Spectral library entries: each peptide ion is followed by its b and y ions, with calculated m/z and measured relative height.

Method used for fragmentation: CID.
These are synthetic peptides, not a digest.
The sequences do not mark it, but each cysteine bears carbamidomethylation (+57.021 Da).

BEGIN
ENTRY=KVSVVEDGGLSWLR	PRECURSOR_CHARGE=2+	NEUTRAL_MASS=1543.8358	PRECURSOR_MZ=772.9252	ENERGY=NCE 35
228.17,2 b_2
288.20,8 y_2
315.20,3 b_3
379.21,4 b_7++
414.27,9 b_4
436.23,1 b_9++
452.24,1 y_8++
474.28,9 y_3
513.34,15 b_5
536.29,1 b_11++
561.31,22 y_4
566.29,3 y_10++
615.83,5 y_11++
629.33,4 b_12++
642.38,15 b_6
659.34,5 y_12++
674.40,10 y_5
708.88,13 y_13++
731.42,20 y_6
757.41,60 b_7
788.44,100 y_7
814.43,8 b_8
871.45,6 b_9
903.47,63 y_8
984.54,10 b_10
1032.51,100 y_9
1071.57,8 b_11
1131.58,85 y_10
1230.65,18 y_11
1257.65,5 b_12
1317.68,78 y_12
1370.73,9 b_13
1416.75,23 y_13
END

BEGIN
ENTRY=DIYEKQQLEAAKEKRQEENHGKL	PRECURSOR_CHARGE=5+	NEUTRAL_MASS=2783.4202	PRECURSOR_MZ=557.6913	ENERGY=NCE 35
190.11,1 y_5+++
229.12,54 b_2
233.13,1 y_6+++
260.20,1 y_2
276.14,2 y_7+++
284.66,7 y_5++
317.22,3 y_3
325.16,1 b_5++
349.19,1 y_6++
370.86,2 y_9+++
392.18,6 b_3
413.56,49 y_10+++
413.71,49 y_7++
453.22,7 b_7++
454.28,4 y_4
456.57,2 y_11+++
473.25,4 b_12+++
477.74,1 y_8++
499.27,9 y_12+++
509.76,6 b_8++
521.22,10 b_4
522.95,9 y_13+++
546.63,27 y_14+++
568.32,2 y_5
574.29,2 b_9++
589.64,100 y_15+++
627.34,37 y_16+++
645.32,2 b_11++
649.32,4 b_5
670.02,10 y_17+++
684.35,7 y_11++
696.70,6 b_17+++
709.37,7 b_12++
712.71,14 y_18+++
739.71,27 b_18+++
748.40,3 y_12++
773.89,25 b_13++
777.38,4 b_6
783.92,1 y_13++
798.42,4 y_20+++
819.44,6 y_14++
823.41,1 b_20+++
826.41,1 y_7
837.94,1 b_14++
842.42,1 b_21+++
883.96,3 y_15++
890.47,1 y_22+++
905.44,6 b_7
940.50,1 y_16++
954.46,1 y_8
980.02,1 b_16++
1018.52,1 b_8
1147.56,1 b_9
1289.64,1 b_11
END

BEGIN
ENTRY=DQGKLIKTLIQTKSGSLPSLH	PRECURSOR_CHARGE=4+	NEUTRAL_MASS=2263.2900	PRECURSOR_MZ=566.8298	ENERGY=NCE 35
178.60,1 y_3++
215.11,6 b_4++
227.13,24 y_4++
244.09,20 b_2
269.16,11 y_2
271.65,3 b_5++
283.67,6 y_5++
295.51,2 b_8+++
301.11,5 b_3
309.17,1 y_9+++
327.18,6 y_6++
328.19,5 b_6++
333.21,2 b_9+++
355.70,5 y_7++
356.19,7 y_3
385.54,7 y_11+++
392.24,7 b_7++
399.21,6 y_8++
413.59,5 b_11+++
423.24,9 y_12+++
429.21,9 b_4
442.76,12 b_8++
453.25,100 y_4
460.93,7 y_13+++
463.26,13 y_9++
494.62,14 y_14+++
499.31,25 b_9++
513.78,37 y_10++
518.98,14 b_14+++
537.31,19 y_15+++
542.29,29 b_5
555.85,25 b_10++
566.33,1 y_5
567.00,1 b_16+++
577.81,35 y_11++
604.69,24 b_17+++
612.70,39 y_17+++
619.88,10 b_11++
634.35,75 y_12++
653.36,32 y_6
655.38,71 b_6
655.40,71 y_18+++
666.05,33 b_19+++
670.40,18 b_12++
690.90,58 y_13++
703.75,22 b_20+++
710.38,36 y_7
734.45,23 b_13++
741.42,93 y_14++
777.96,8 b_14++
783.47,56 b_7
797.42,50 y_8
805.47,18 y_15++
806.48,10 b_15++
862.01,6 y_16++
884.52,5 b_8
906.53,21 b_17++
918.55,5 y_17++
925.51,7 y_9
982.60,5 y_18++
997.60,4 b_9
998.58,14 b_19++
1026.56,7 y_10
1110.69,3 b_10
1154.62,1 y_11
1238.75,1 b_11
1267.70,1 y_12
1339.79,1 b_12
1380.78,1 y_13
END

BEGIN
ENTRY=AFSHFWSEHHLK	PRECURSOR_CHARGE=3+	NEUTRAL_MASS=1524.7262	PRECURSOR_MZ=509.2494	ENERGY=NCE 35
147.11,1 y_1
199.13,1 y_3++
219.11,7 b_2
222.11,1 b_4++
260.20,3 y_2
267.66,3 y_4++
306.14,2 b_3
332.18,1 y_5++
375.70,4 y_6++
397.26,4 y_3
432.20,1 b_7++
443.20,3 b_4
468.74,3 y_7++
534.31,5 y_4
542.27,10 y_8++
565.25,4 b_9++
590.27,5 b_5
610.80,20 y_9++
633.78,16 b_10++
654.32,100 y_10++
663.36,3 y_5
690.32,14 b_11++
727.85,18 y_11++
750.39,6 y_6
776.35,2 b_6
863.38,1 b_7
936.47,2 y_7
992.43,1 b_8
1083.54,5 y_8
1129.48,1 b_9
1266.54,1 b_10
END

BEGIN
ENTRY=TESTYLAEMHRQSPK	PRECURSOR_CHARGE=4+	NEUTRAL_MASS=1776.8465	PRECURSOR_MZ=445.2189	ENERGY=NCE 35
147.11,1 y_1
166.10,1 y_3++
230.13,1 y_4++
231.10,18 b_2
244.17,1 y_2
251.48,1 y_6+++
295.16,3 y_7+++
308.18,3 y_5++
318.13,2 b_3
331.20,1 y_3
338.17,2 y_8+++
361.85,23 y_9+++
376.71,6 y_6++
399.55,29 y_10+++
419.18,7 b_4
440.54,1 b_11+++
453.90,5 y_11+++
459.26,2 y_4
483.23,1 b_12+++
487.58,5 y_12+++
506.75,40 y_8++
512.24,1 b_13+++
542.27,100 y_9++
544.59,4 b_14+++
582.24,21 b_5
582.26,21 b_10++
598.81,62 y_10++
615.36,1 y_5
660.31,1 b_11++
680.35,38 y_11++
695.32,4 b_6
724.34,1 b_12++
730.87,2 y_12++
752.42,1 y_6
766.36,1 b_7
767.85,1 b_13++
774.39,1 y_13++
816.38,1 b_14++
883.46,1 y_7
895.40,1 b_8
1012.50,1 y_8
1026.44,1 b_9
END

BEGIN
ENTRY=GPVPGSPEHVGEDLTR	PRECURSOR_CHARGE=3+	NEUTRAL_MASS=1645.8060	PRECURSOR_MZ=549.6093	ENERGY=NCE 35
155.08,1 b_2
175.12,1 y_1
254.15,5 b_3
276.17,1 y_2
351.20,1 b_4
389.25,1 y_3
395.21,1 y_7++
408.22,1 b_5
429.71,1 b_9++
479.24,1 b_10++
495.26,1 b_6
504.28,1 y_4
507.75,1 b_11++
528.26,1 y_9++
572.28,1 b_12++
576.79,1 y_10++
620.30,1 y_11++
629.79,1 b_13++
633.32,1 y_5
648.81,1 y_12++
686.33,1 b_14++
690.34,1 y_6
697.34,100 y_13++
721.35,1 b_8
736.85,1 b_15++
789.41,1 y_7
795.40,1 y_15++
858.41,1 b_9
926.47,1 y_8
957.48,1 b_10
1055.51,1 y_9
1152.56,1 y_10
END

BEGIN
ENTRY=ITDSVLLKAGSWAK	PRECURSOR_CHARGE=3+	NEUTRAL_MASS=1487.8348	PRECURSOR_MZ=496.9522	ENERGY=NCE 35
147.11,1 y_1
215.14,9 b_2
218.15,1 y_2
246.13,1 y_4++
274.64,1 y_5++
310.16,1 y_6++
330.17,1 b_3
374.21,1 y_7++
404.23,1 y_3
417.20,1 b_4
430.75,1 y_8++
435.77,1 b_8++
487.30,7 y_9++
491.26,16 y_4
516.27,1 b_5
536.83,1 y_10++
543.31,1 b_11++
548.28,1 y_5
580.35,6 y_11++
619.32,3 y_6
629.35,3 b_6
637.86,100 y_12++
688.38,72 y_13++
742.43,1 b_7
747.41,1 y_7
860.50,1 y_8
870.53,1 b_8
941.57,1 b_9
973.58,1 y_9
1072.65,1 y_10
END

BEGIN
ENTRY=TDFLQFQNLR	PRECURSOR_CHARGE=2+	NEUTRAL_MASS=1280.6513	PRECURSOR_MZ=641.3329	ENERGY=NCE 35
217.08,5 b_2
288.20,11 y_2
364.15,38 b_3
402.25,32 y_3
403.22,7 y_6++
459.76,3 y_7++
477.23,32 b_4
530.30,41 y_4
533.30,67 y_8++
590.81,2 y_9++
605.29,38 b_5
677.37,100 y_5
752.36,20 b_6
805.43,92 y_6
880.42,17 b_7
918.52,31 y_7
994.46,9 b_8
1065.58,10 y_8
1107.55,11 b_9
1180.61,1 y_9
END

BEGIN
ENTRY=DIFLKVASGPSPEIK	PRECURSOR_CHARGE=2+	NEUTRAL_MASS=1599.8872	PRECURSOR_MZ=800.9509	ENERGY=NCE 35
229.12,2 b_2
260.20,8 y_2
364.20,1 y_7++
376.19,39 b_3
389.24,3 y_3
394.24,1 b_7++
437.76,1 b_8++
443.24,2 y_9++
466.27,1 b_9++
486.29,20 y_4
489.27,22 b_4
556.82,15 y_11++
558.31,1 b_11++
573.32,3 y_5
613.36,12 y_12++
617.37,7 b_5
670.38,23 y_6
671.36,8 b_13++
686.90,38 y_13++
716.43,43 b_6
727.40,55 y_7
743.44,32 y_14++
787.47,26 b_7
814.43,56 y_8
874.50,18 b_8
885.47,92 y_9
931.52,8 b_9
984.54,100 y_10
1028.58,1 b_10
1112.63,40 y_11
1115.61,13 b_11
1212.66,1 b_12
1225.72,8 y_12
1341.70,20 b_13
1372.78,4 y_13
1454.79,13 b_14
1485.87,1 y_14
END

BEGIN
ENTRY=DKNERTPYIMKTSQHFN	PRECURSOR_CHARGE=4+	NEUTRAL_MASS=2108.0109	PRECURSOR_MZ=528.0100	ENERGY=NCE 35
209.10,13 y_3++
215.11,3 b_5+++
244.11,21 b_4++
244.13,21 b_2
273.13,2 y_4++
280.13,35 y_2
281.14,6 b_7+++
316.64,4 y_5++
322.16,6 b_5++
331.49,2 y_8+++
335.50,5 b_8+++
358.17,24 b_3
367.17,18 y_6++
369.19,4 y_9+++
372.69,14 b_6++
373.19,4 b_9+++
416.87,15 b_10+++
417.19,15 y_3
421.21,12 b_7++
423.54,8 y_10+++
431.21,13 y_7++
455.89,22 y_11+++
459.57,7 b_11+++
487.21,42 b_4
493.25,32 b_12+++
496.73,27 y_8++
541.61,23 y_13+++
545.25,31 y_4
553.28,27 y_9++
564.95,18 b_14+++
584.62,42 y_14+++
622.64,100 y_15+++
624.81,90 b_10++
632.28,48 y_5
634.81,11 y_10++
643.32,9 b_5
683.33,36 y_11++
688.85,65 b_11++
733.33,49 y_6
739.38,5 b_12++
744.36,11 b_6
841.42,8 b_7
846.92,5 b_14++
861.42,12 y_7
876.43,4 y_14++
915.45,8 b_15++
933.45,1 y_15++
992.46,4 y_8
1004.48,5 b_8
1105.55,1 y_9
1117.56,10 b_9
1248.60,5 b_10
1268.61,1 y_10
END

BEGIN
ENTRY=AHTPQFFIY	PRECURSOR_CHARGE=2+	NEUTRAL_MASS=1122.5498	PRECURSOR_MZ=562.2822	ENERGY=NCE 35
182.08,10 y_1
209.10,1 b_2
268.13,1 b_5++
295.17,12 y_2
310.15,1 b_3
341.67,1 b_6++
415.20,17 b_7++
442.23,4 y_3
471.75,100 b_8++
535.26,5 b_5
589.30,3 y_4
682.33,6 b_6
717.36,1 y_5
814.41,1 y_6
829.40,25 b_7
915.46,1 y_7
942.48,32 b_8
END